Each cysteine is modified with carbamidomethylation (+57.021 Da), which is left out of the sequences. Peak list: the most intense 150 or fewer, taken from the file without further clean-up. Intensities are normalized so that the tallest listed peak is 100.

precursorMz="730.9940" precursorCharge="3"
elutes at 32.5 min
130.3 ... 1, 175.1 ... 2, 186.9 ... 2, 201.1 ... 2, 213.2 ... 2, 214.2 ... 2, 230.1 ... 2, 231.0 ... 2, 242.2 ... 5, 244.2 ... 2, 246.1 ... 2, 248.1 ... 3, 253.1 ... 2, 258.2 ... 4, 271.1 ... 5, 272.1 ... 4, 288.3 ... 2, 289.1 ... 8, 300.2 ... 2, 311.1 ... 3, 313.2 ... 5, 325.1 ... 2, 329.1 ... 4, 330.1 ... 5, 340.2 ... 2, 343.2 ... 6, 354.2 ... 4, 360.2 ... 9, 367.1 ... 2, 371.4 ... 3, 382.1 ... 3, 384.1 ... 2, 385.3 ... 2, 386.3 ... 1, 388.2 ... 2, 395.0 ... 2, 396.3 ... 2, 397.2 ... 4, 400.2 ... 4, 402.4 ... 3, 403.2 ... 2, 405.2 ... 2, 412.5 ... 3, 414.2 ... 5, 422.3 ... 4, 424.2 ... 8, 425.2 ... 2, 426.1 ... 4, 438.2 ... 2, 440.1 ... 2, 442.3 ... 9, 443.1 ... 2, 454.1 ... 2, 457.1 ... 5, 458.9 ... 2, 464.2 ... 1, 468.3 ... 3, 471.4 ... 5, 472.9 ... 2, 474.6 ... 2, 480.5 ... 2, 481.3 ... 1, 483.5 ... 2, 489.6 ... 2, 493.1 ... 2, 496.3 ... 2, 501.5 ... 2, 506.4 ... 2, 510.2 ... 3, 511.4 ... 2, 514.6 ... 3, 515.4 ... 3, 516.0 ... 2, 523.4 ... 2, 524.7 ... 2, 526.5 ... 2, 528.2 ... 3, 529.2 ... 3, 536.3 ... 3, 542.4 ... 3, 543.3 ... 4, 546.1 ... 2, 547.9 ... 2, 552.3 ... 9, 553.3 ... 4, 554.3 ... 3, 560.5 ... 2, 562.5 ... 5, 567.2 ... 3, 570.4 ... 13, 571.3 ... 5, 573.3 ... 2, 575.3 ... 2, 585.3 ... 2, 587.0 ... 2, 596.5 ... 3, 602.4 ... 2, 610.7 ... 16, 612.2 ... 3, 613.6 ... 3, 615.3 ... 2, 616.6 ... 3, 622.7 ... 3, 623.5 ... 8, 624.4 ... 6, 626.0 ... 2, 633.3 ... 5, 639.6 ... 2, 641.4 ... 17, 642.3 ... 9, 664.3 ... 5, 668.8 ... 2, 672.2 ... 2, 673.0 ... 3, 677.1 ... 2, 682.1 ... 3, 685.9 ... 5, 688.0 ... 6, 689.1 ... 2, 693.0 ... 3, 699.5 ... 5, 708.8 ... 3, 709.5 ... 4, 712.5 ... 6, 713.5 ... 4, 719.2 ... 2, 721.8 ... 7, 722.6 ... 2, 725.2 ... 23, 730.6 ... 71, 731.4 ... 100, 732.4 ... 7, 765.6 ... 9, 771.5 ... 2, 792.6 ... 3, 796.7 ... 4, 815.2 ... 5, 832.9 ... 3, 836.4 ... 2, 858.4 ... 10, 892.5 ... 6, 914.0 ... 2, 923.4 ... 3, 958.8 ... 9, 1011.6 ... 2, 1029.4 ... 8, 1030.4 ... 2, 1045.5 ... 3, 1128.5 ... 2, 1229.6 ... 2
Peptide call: QFAESVGENTVHGSDSADNAR
Probability correct: 99%
Runners-up: none
Precursor mass error: +1.3 ppm; Intensity explained: 17%; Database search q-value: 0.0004; From protein: Nucleoside diphosphate kinase (ndk, A9W4A4); Protein positions: 106-126; Species: Methylorubrum extorquens; Measured neutral mass: 2189.960 Da; Order taken from the database: Q1-F2, A3-E4, S5-V6, E8-N9, G13-D15, S16-D18
Fragment ions: y1 175.1, y2 246.1, a2 248.1, b3-H2O 329.1, y3 360.2, y10-H2O++ 506.4, y10++ 515.4, y6 633.3, b12-H2O++ 641.4, b7 719.2, precursor-H2O+++ 725.2, y15++ 765.6, y17++ 858.4, y9 892.5, y19++ 958.8, y10 1029.4, y10 M+1 1030.4, y11 1128.5, y12 1229.6

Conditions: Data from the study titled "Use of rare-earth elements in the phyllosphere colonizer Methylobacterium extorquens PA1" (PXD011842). The analysed material came from Methylorubrum extorquens PA1. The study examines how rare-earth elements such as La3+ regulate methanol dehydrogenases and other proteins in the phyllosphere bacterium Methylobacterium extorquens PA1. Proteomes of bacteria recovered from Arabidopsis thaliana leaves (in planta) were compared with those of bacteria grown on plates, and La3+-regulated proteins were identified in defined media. Sample conditions: strain: PA1; material: bacterial cells. Cleaved with trypsin. Setup: Orbitrap Fusion, HCD. Low-resolution MS/MS; allow 0.5 m/z on fragment masses.